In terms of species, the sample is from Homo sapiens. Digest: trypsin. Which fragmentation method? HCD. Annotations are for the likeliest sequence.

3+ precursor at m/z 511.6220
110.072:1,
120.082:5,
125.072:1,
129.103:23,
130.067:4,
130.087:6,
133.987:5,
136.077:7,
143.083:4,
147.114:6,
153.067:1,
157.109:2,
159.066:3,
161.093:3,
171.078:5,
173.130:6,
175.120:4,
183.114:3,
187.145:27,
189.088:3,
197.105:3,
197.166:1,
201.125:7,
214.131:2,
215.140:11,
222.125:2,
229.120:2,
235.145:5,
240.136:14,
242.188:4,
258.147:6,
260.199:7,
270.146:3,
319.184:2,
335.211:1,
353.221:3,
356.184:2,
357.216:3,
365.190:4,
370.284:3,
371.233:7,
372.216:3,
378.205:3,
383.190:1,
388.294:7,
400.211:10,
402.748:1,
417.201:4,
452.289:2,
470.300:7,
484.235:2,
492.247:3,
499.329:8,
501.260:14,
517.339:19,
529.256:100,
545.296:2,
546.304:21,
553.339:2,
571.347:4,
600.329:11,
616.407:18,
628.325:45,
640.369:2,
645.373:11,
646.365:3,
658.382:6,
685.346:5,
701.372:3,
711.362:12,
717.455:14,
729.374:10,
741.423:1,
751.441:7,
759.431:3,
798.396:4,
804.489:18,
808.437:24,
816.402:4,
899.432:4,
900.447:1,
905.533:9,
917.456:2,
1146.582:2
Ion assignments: y1 (147.114); y2 (260.199); y3 (388.294); y4 (517.339); y5 (616.407); y6 (717.455); y7 (804.489); y7 2+ (402.748); y8 (905.533); b2 (214.131); b3 (400.211); b4 (529.256); b5 (628.325); b6 (729.374); b6 2+ (365.190); b7 (816.402); b8 (917.456); y1-H2O (129.103); y1-NH3 (130.087); y2-H2O (242.188); y3-H2O (370.284); y4-H2O (499.329); b2-NH3 (197.105); b3-NH3 (383.190); b6-H2O (711.362); b6-H2O 2+ (356.184); b7-H2O (798.396); a3 (372.216); a4 (501.260); a5 (600.329); TS-CO internal (161.093); TS-H2O internal (171.078); VT-CO internal (173.130); VT-H2O internal (183.114); TS internal (189.088); VT internal (201.125); EV internal (229.120); EK-H2O internal (240.136); EK internal (258.147); EKI-H2O internal (353.221); VEK internal (357.216); EKI internal (371.233); EVTS internal (417.201); VEKI internal (470.300)
Possible sequences:
- RGWEVTSTVEKIK, 99%
Molecular formula: C68H113N19O21 | Monoisotopic mass: 1531.8358 Da | Backbone bonds with an ion: 11 of 12 | Protein match: Acetyl-coenzyme A thioesterase (ACOT12, Q8WYK0) | Taxon: Homo sapiens | Order not fixed by the main ion series: R1-G2